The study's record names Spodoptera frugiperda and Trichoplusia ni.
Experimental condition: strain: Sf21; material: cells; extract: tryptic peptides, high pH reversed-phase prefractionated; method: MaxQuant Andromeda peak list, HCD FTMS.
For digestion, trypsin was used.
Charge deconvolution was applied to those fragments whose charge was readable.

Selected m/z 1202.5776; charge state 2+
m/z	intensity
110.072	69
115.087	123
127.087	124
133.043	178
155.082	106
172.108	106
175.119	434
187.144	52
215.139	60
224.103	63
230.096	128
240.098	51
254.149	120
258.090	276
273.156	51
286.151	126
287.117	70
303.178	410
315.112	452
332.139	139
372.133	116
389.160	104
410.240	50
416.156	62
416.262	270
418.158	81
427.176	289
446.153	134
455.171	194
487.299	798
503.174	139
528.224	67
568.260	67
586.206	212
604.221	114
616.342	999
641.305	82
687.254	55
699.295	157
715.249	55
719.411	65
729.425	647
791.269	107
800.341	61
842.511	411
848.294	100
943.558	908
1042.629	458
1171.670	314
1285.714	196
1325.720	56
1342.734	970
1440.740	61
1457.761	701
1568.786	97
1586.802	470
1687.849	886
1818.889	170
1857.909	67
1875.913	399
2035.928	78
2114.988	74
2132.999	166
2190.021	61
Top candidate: LTGPC(+57.02)GMTEDGNEVTLIEAIQR (prob. 50%); else LTGPC(+57.02)GMTEDGNEVTLLEAIQR (prob. 50%)
Measured neutral mass: 2403.141 Da
Ion assignments for the leading candidate: y5 (616.342), y12 (1342.734), y8 (943.558), y15 (1687.849), y4 (487.299), y13 (1457.761), y6 (729.425), y14 (1586.802), y9 (1042.629), internal-GPC(+57.02) (315.112), y1 (175.119), y7 (842.511), y2 (303.178), y17 (1875.913), y10 (1171.670), internal-PC(+57.02) (258.090), y3 (416.262), y11 (1285.714), immonium C(cam) (133.043), y16 (1818.889), y19 (2132.999), b7-H2O (699.295), internal-PC(+57.02)GM (446.153), internal-PC(+57.02)-CO (230.096), y2-NH3 (286.151), internal-GP-CO (127.087), b3-H2O (254.149), internal-GPC(+57.02)G (372.133), internal-GP (155.082), y14-H2O (1568.786), y18 (2035.928), y19-H2O (2114.988), b6-H2O (568.260), y17-H2O (1857.909), y13-NH3 (1440.740), y20 (2190.021), b8-H2O (800.341), b2 (215.139), a2 (187.144)